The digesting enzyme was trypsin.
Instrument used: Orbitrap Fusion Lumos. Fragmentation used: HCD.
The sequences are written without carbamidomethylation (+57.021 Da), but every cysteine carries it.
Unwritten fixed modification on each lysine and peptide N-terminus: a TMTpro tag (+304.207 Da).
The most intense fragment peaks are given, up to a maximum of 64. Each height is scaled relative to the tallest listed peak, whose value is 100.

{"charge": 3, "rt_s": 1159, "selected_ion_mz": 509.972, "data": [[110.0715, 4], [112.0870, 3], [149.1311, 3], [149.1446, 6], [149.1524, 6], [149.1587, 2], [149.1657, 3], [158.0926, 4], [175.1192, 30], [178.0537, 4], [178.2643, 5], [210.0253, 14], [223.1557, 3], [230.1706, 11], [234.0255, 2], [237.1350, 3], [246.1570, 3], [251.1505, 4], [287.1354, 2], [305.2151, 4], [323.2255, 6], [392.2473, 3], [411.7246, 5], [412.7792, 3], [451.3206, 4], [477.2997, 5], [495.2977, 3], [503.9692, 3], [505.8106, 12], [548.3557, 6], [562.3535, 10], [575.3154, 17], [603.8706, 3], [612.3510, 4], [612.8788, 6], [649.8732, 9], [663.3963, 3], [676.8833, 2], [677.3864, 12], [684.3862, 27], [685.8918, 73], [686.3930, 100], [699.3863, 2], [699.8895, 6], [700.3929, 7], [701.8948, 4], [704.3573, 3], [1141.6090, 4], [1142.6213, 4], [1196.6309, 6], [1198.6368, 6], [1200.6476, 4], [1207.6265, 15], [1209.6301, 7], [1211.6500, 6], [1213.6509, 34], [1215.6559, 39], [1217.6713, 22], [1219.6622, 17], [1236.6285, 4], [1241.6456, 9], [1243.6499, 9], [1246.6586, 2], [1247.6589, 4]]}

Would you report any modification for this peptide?
No, nothing to report.

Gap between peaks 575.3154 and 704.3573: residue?
The spacing of 129.0419 matches glutamate (E), whose residue mass is 129.0426.

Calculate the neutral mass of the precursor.
Take the m/z, subtract 1.00728, multiply what remains by 3, and you get 1526.894 Da.

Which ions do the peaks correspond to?
175.12 y1
575.32 y5
704.36 y6
392.25 b1
412.78 b2(2+)
477.30 b3(2+)
505.81 b4(2+)
562.35 b5(2+)
612.88 b6(2+)
158.09 y1-NH3
287.14 y2-NH3
603.87 b6-H2O(2+)
503.97 precursor-H2O(3+)
112.09 imm R-NH3
305.22 cleaved tag

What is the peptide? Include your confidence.
SKEGLTER (confidence 99%)